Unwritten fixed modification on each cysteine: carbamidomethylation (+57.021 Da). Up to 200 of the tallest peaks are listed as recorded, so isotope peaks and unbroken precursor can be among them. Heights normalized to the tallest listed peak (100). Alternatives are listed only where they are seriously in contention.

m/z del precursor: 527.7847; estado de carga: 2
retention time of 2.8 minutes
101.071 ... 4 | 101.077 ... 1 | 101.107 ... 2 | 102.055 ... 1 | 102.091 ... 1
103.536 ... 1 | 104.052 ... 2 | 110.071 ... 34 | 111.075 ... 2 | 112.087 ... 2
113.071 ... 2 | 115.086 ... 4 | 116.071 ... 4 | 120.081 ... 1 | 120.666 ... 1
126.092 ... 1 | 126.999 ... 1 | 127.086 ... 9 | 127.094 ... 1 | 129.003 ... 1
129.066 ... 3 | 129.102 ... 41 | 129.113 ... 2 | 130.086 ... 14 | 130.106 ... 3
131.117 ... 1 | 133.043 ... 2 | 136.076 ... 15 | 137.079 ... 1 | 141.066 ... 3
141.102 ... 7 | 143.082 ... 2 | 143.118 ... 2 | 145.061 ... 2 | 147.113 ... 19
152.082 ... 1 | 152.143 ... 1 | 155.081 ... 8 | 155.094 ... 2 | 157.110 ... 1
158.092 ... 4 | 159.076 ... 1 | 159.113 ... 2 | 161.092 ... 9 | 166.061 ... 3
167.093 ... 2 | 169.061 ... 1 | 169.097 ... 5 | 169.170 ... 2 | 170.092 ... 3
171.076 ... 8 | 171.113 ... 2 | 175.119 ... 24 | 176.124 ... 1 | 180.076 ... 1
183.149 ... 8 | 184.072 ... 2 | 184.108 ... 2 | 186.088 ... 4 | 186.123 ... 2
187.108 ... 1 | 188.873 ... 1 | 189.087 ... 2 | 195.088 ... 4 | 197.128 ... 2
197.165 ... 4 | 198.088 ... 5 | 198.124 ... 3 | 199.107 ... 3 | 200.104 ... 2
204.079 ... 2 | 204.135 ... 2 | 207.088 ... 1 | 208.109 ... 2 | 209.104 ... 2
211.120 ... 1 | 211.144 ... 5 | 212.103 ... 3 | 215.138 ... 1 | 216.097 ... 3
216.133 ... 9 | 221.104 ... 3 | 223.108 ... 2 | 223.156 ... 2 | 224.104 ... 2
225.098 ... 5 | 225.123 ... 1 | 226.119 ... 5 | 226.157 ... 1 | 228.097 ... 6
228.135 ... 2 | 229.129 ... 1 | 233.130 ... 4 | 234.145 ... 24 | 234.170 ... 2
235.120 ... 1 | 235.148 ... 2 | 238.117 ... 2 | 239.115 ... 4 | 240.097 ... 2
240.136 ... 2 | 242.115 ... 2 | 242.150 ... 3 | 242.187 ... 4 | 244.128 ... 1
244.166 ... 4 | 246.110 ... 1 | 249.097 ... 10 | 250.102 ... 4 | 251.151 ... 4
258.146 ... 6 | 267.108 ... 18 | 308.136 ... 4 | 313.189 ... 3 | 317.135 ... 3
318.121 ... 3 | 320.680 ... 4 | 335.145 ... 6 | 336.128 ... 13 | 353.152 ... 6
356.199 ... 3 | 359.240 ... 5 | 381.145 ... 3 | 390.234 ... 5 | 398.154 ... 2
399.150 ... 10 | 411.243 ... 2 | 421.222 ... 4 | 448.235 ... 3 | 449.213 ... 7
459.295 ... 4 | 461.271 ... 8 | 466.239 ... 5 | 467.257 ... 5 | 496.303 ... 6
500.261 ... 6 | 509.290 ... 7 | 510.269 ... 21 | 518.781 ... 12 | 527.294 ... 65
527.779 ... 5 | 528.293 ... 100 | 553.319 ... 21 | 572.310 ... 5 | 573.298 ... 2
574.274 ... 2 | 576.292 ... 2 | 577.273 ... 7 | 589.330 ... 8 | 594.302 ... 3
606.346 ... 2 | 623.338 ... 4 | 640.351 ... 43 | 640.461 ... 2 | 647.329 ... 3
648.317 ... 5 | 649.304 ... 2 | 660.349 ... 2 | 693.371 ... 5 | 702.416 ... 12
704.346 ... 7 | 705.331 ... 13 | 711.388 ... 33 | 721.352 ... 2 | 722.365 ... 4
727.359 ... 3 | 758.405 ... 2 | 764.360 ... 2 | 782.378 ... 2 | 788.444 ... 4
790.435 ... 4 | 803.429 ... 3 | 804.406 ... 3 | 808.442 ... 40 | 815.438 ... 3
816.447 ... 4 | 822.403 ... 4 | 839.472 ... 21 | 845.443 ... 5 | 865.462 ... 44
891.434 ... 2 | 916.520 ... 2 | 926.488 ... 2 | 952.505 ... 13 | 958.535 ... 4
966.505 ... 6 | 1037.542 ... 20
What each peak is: 147.11 is y1 | 234.15 is y2 | 390.23 is y4 | 461.27 is y5 | 589.33 is y6 | 702.42 is y7 | 839.47 is y8 | 216.10 is b2 | 353.15 is b3 | 466.24 is b4 | 594.30 is b5 | 129.10 is y1-H2O | 130.09 is y1-NH3 | 216.13 is y2-H2O | 198.09 is b2-H2O | 335.15 is b3-H2O | 336.13 is b3-NH3 | 449.21 is b4-NH3 | 576.29 is b5-H2O | 577.27 is b5-NH3 | 647.33 is b6-H2O | 704.35 is b7-H2O | 705.33 is b7-NH3 | 804.41 is b8-NH3 | 891.43 is b9-NH3 | 101.07 is a1 | 518.78 is p-H2O++ | 226.12 is internal-GVS-H2O | 228.14 is internal-AGV | 244.13 is internal-GVS | 313.19 is internal-LQA | 101.11 is imm K | 110.07 is imm H | 111.08 is imm H isotope | 130.11 is y1-H2O isotope | 235.15 is y2 isotope
Best candidate: QSHLQAGVSK
Match confidence: 0.99
Modified residues: none; Molecular formula: C44H75N15O15; Matched intensity: 26%; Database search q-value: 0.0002; Order taken from the database: Q1-S2, G7-V8

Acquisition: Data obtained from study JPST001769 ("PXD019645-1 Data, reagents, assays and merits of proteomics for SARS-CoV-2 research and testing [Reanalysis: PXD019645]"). Proteins were proteolysed with trypsin. Which instrument? Orbitrap Fusion Lumos.